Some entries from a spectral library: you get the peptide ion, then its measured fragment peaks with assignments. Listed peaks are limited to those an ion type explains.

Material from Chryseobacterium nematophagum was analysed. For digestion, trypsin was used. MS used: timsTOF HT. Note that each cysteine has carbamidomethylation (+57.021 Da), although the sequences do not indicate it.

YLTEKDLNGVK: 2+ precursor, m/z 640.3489
249.160 ... 2% "a2"
277.155 ... 2% "b2"
360.189 ... 1% "b3-H2O"
387.225 ... 1% "y7 2+"
474.220 ... 1% "TEKD internal"
489.238 ... 1% "b4-H2O"
530.330 ... 6% "y5"
549.813 ... 2% "y10-H2O 2+"
627.350 ... 2% "y6-H2O"
645.357 ... 8% "y6"
732.353 ... 1% "b6-H2O"
750.370 ... 2% "b6"
773.452 ... 12% "y7"
884.475 ... 2% "y8-H2O"
902.496 ... 8% "y8"
977.497 ... 1% "b8"
985.532 ... 2% "y9-H2O"
986.515 ... 1% "y9-NH3"
1003.544 ... 37% "y9"
1034.513 ... 1% "b9"
1116.632 ... 12% "y10"
1279.693 ... 100% "p"
Confidence in the match: 99%